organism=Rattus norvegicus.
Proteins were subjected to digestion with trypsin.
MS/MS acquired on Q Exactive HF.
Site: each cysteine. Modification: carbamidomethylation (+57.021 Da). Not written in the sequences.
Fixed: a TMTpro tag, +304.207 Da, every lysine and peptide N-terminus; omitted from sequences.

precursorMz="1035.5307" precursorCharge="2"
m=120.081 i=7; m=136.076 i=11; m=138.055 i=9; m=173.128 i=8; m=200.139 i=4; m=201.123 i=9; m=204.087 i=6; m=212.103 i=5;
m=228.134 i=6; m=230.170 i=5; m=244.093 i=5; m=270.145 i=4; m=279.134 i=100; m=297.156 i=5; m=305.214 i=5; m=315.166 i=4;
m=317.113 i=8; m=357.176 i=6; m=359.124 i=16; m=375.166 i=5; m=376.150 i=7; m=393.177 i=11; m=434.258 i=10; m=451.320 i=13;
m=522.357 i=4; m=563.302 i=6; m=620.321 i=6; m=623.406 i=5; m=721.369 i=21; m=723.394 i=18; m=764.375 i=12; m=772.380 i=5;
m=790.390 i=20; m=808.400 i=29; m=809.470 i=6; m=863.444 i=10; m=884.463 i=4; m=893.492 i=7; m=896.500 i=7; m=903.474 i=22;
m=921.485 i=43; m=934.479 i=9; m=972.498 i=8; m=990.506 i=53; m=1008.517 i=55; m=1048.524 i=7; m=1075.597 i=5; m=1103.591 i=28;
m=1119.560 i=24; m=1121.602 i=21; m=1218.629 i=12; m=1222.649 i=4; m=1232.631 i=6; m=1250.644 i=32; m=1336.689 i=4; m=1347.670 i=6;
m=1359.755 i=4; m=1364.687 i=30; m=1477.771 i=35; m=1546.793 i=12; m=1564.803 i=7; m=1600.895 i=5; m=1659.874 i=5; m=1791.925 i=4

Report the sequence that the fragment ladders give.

Neutral mass 2069.047 Da (precursor m/z 1035.5307, 2+).

b ions in order from the N-terminus, measured from a proton (1.007):
b1 434.258: +433.251 = E with the terminal +304.21
b2 563.302: +129.044 = E
b3 620.321: +57.019 = G
b4 721.369: +101.048 = T
b5 808.400: +87.031 = S
b6 921.485: +113.085 = L/I
b7 1008.517: +87.032 = S
b8 1121.602: +113.085 = L/I
b9 1250.644: +129.042 = E
b10 1364.687: +114.043 = N
b11 1477.771: +113.084 = L/I
b12 1564.803: +87.032 = S
b14 1791.925: +227.122 = a gap (could be A + R, or L/I + N, or Q + V, in either order)
From the last b ion to the whole peptide (MH+, less water): 260.12 = a gap (could be L/I + M(+15.99), or P + Y, in either order)

Reading, N- to C-terminus: EEGTSLSLENLS[227.122 Da][260.12 Da] (unresolved stretches are given as masses). L stands for leucine or isoleucine, which have the same mass.

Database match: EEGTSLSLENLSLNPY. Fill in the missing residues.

Gap 227.122 -> LN (227.127)
Gap 260.12 -> PY (260.116)
The whole peptide comes to 2069.049 Da, against 2069.047 measured.

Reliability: 99%
Explained peaks:
y2 279.13
b7 1008.52
b7-H2O 990.51
b6 921.49
b11 1477.77
b9 1250.64
b10 1364.69
b5 808.40
b8-H2O 1103.59
b6-H2O 903.47
b8 1121.60
b4 721.37
b5-H2O 790.39
b12-H2O 1546.79
immonium Y 136.08
y3 393.18
b1 434.26
int(SL) 201.12
int(SL-CO) 173.13
b12 1564.80
a6 893.49
y3-NH3 376.15
b2 563.30
int(NL) 228.13
b3 620.32
int(LEN) 357.18
b9-H2O 1232.63
b10-NH3 1347.67
y3-H2O 375.17
tag ion 305.21
int(NP) 212.10
int(NLS-H2O) 297.16
b13-H2O 1659.87
int(EN) 244.09
int(NLS) 315.17
a10 1336.69
a9 1222.65
int(NL-CO) 200.14
b14 1791.93